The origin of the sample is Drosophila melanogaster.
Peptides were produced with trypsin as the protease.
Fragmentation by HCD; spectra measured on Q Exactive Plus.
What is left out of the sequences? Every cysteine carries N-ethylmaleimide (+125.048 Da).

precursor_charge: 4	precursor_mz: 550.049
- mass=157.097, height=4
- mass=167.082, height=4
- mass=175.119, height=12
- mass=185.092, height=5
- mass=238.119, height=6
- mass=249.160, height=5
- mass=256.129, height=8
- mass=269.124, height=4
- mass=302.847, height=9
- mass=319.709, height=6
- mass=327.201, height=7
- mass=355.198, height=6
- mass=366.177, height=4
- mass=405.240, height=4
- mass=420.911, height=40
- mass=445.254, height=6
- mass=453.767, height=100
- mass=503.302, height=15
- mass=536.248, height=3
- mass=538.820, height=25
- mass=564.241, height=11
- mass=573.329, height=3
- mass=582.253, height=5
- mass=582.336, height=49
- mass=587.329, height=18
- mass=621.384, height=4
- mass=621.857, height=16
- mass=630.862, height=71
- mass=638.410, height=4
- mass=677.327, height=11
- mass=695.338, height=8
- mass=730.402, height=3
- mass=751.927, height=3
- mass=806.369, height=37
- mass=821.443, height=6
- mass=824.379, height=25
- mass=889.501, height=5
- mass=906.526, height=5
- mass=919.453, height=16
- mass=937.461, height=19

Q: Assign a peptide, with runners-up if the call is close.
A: ESIDHIEIPSAVPGNPPLRR [almost certain, 99%]

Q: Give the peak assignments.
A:
- 453.767: y_8++
- 630.862: y_12++
- 582.336: y_11++
- 420.911: y_12+++
- 806.369: b_7-H2O
- 824.379: b_7
- 538.820: y_10++
- 937.461: b_8
- 919.453: b_8-H2O
- 621.857: y_12-H2O++
- 503.302: y_9++
- 175.119: y_1
- 564.241: b_5-H2O
- 677.327: b_6-H2O
- 302.847: y_8+++
- 256.129: internal PSA
- 695.338: b_6
- 319.709: y_5++
- 355.198: internal PSAV
- 445.254: y_8-NH3++
- 238.119: internal PSA-H2O
- 906.526: y_8
- 185.092: internal PS
- 582.253: b_5
- 889.501: y_8-NH3
- 621.384: y_5-NH3
- 167.082: internal PS-H2O
- 405.240: y_7++
- 366.177: internal IDH
- 638.410: y_5
- 269.124: internal PGN
- 157.097: internal PS-CO
- 573.329: y_11-H2O++
- 751.927: y_14++

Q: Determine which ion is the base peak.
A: m/z 453.767 is assigned as y_8++, that is, the last 8 residues (PGNPPLRR), charge 2+.

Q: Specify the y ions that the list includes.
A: y1, y5, y7, y8, y9, y10, y11, y12 and y14.